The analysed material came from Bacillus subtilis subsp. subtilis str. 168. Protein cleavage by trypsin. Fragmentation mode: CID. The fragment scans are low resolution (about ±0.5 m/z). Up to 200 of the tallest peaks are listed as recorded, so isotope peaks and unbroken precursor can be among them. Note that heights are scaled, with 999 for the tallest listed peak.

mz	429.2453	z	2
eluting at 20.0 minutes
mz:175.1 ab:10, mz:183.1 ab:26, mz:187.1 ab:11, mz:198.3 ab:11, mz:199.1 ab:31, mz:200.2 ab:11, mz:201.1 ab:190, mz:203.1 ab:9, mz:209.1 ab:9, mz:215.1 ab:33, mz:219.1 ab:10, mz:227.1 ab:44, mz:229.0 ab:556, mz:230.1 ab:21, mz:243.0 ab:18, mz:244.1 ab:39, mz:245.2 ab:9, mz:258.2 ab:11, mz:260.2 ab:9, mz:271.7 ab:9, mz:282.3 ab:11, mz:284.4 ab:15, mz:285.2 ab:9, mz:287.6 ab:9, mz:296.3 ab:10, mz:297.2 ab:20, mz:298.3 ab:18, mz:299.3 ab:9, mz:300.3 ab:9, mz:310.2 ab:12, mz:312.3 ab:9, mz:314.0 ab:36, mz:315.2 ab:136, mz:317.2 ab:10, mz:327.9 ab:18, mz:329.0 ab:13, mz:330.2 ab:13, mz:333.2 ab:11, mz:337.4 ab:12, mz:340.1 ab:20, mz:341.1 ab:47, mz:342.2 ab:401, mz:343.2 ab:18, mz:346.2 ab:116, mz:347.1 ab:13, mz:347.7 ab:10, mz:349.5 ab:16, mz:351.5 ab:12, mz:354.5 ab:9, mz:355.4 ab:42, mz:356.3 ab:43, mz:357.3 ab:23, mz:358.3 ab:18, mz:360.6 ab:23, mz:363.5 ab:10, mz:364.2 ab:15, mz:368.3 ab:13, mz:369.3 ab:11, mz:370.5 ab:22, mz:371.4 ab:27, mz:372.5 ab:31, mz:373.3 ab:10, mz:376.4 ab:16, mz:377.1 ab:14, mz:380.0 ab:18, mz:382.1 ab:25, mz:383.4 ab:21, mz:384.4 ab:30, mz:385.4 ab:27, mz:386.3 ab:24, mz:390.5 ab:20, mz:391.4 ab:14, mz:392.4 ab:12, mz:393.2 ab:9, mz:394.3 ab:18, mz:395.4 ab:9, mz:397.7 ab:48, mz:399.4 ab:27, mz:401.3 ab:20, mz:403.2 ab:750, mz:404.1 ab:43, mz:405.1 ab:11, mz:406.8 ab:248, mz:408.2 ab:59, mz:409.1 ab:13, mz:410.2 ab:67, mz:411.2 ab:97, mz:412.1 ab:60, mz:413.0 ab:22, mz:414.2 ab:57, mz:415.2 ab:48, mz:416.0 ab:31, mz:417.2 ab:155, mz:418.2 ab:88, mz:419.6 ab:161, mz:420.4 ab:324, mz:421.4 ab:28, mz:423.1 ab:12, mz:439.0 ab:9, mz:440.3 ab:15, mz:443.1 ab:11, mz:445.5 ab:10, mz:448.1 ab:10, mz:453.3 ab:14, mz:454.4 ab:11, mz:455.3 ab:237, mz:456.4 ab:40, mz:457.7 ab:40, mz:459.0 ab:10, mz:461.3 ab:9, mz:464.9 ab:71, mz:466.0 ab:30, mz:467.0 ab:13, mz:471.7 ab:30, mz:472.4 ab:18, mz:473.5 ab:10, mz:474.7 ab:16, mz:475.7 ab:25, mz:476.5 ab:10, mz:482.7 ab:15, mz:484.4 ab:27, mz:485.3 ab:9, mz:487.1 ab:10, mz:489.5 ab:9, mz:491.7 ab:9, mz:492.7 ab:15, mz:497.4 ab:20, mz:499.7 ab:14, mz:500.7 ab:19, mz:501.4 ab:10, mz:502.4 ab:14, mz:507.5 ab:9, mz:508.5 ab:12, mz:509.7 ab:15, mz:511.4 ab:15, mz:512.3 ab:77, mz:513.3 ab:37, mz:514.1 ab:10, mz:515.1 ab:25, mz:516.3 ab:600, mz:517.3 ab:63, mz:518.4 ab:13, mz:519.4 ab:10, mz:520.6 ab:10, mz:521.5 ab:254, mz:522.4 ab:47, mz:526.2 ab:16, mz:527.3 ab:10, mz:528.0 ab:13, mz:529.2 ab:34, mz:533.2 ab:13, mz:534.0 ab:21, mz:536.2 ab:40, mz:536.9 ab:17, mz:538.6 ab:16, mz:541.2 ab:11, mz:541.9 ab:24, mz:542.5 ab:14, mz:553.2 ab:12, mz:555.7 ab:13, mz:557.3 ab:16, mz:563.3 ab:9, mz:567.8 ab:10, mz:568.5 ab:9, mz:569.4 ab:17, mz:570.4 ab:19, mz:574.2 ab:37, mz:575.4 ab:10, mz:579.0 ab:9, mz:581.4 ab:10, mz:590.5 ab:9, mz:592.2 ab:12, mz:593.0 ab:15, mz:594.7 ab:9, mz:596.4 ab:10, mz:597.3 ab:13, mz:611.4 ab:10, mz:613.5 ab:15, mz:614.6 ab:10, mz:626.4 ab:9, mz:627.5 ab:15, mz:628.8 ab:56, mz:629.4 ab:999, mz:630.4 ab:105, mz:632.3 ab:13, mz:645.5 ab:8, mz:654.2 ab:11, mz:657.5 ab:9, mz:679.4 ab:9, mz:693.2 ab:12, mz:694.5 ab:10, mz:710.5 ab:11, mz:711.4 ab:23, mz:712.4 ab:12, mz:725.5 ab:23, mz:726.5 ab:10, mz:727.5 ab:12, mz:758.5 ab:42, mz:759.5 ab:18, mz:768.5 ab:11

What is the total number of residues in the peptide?
Residue count: 8.

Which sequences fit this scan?
1) VEIIGGNR (confidence 0.99)

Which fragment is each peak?
| m/z | ion |
|---|---|
| 346.2 | y3 |
| 403.2 | y4 |
| 516.3 | y5 |
| 629.4 | y6 |
| 315.2 | y6^2+ |
| 229.0 | b2 |
| 342.2 | b3 |
| 455.3 | b4 |
| 512.3 | b5 |
| 201.1 | a2 |
| 420.4 | precursor-18^2+ |
| 404.1 | y4 13C |
| 456.4 | b4 13C |
| 517.3 | y5 13C |
| 630.4 | y6 13C |

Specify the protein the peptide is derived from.
UDP-N-acetylenolpyruvoylglucosamine reductase (murB, P18579), residues 296 to 303.

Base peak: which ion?
m/z 629.4 represents y6, namely the last 6 residues (IIGGNR), charge 1+.

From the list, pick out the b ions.
b2, b3, b4 and b5.